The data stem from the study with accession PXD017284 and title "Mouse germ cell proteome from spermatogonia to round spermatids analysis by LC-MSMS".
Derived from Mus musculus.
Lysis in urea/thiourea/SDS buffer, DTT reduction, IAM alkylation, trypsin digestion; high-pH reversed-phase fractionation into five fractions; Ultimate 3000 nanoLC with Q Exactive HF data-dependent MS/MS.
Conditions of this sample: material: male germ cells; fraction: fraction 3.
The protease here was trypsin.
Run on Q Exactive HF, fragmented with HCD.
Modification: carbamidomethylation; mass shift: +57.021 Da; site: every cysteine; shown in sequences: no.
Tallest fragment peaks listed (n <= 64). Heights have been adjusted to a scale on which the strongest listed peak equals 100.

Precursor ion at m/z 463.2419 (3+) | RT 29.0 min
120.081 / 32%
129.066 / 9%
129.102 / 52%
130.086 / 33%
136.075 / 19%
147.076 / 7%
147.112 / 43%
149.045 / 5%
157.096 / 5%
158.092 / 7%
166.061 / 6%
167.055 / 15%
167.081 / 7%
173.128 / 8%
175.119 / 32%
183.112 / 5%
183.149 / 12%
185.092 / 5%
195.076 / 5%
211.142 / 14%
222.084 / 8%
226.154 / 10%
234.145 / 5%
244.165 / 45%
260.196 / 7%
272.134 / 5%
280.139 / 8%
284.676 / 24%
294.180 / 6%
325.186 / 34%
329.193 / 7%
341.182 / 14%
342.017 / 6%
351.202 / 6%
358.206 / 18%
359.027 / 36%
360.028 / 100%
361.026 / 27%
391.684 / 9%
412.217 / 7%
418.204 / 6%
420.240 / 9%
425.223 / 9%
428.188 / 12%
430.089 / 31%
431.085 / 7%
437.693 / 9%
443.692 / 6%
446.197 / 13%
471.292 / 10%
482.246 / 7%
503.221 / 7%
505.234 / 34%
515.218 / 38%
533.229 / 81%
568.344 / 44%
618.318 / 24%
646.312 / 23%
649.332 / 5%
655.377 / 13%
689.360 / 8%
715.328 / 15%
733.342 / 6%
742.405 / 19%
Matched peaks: 533.23 (b5), 129.10 (y1-H2O), 244.17 (y2), 568.34 (y5), 147.11 (y1), 515.22 (b5-H2O), 505.23 (a5), 325.19 (internal-PLN), 130.09 (y1-NH3), 618.32 (a6), 284.68 (y5^2), 646.31 (b6), 742.41 (y7), 358.21 (y3), 715.33 (b7-H2O), 341.18 (y3-NH3), 446.20 (b4), 655.38 (y6), 428.19 (b4-H2O), 226.15 (y2-H2O), 471.29 (y4), 412.22 (internal-SPLN), 733.34 (b7), 418.20 (a4), 272.13 (b2)
Shortlist:
#1 RDSSSLSSPLNPK: very strong
Modifications: none; Elemental formula: C57H98N18O22; Share of listed intensity explained: 55%; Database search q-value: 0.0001; Protein: Tyrosine-protein kinase BAZ1B (Baz1b, Q9Z277); Location: 323-335; Organism: Mus musculus; Order not shown by the fragments: R1-D2